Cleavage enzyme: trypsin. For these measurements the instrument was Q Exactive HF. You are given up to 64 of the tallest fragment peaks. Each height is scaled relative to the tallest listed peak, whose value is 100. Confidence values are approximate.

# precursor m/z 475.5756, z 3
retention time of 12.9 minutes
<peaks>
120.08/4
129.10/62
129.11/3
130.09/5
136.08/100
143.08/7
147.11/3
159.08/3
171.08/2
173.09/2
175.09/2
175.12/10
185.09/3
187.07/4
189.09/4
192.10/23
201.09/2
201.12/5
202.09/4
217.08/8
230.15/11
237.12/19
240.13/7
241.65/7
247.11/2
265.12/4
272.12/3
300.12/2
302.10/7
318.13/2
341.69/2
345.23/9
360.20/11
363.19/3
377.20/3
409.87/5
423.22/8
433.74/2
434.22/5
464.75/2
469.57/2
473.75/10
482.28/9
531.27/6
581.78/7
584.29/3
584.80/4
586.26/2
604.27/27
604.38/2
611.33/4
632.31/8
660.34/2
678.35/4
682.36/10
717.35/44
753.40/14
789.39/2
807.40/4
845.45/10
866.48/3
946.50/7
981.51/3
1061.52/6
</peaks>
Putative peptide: EKGEDIAAEHGIR - high
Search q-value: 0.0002
Precursor neutral mass: 1423.705 Da
Residues the ladder does not order: E1-K2, G3-E4, G11-I12
Peak annotations: y7 753.40; a2 230.15; y6 682.36; y1 175.12; y4 482.28; y3 345.23; b2-H2O 240.13; y4²⁺ 241.65; y5 611.33; y11²⁺ iso1 584.80; imm. R 129.11; y7²⁺ 377.20; y11²⁺ 584.29; y9 981.51; y8 866.48; y8²⁺ 433.74; p-H2O³⁺ 469.57; y6²⁺ 341.69
Further peaks fit a co-eluting peptide: YTTDTKIEDNAR, charge 3, m/z 476.23; its peaks: b2 265.12; y3 360.20; y5 604.27; y6 717.35; y7 845.45; y8 946.50; y9 1061.52